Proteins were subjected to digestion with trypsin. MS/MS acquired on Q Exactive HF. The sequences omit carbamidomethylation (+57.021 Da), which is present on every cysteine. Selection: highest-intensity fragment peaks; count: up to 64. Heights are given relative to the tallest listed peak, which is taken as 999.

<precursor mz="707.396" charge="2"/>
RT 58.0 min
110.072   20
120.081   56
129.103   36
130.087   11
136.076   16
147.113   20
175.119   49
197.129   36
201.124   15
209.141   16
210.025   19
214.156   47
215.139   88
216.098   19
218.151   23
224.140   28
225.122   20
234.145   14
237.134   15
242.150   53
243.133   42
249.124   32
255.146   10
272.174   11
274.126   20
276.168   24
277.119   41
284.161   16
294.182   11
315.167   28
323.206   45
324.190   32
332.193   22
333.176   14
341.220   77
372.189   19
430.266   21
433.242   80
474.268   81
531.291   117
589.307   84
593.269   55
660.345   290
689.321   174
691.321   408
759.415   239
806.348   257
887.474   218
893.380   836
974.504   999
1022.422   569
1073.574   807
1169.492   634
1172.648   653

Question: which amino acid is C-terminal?
Arginine [R].

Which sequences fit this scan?
QLVVSQVANAQTR
Posterior probability: 99%
Next best: none

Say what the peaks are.
175.119 (y1+), 214.156 (a2+), 216.098 (internal-SQ), 224.140 (b2-H2O+), 225.122 (b2-NH3+), 242.150 (b2+), 276.168 (y2+), 315.167 (internal-VSQ), 323.206 (b3-H2O+), 324.190 (b3-NH3+), 341.220 (b3+), 589.307 (y5+), 660.345 (y6+), 759.415 (y7+), 887.474 (y8+), 974.504 (y9+), 1073.574 (y10+), 1172.648 (y11+)
Likely also present: ELFESDCGPTTR (2+, m/z 706.31): 243.133 (b2+), 474.268 (y4+), 531.291 (y5+), 691.321 (y6+), 806.348 (y7+), 893.380 (y8+), 1022.422 (y9+), 1169.492 (y10+)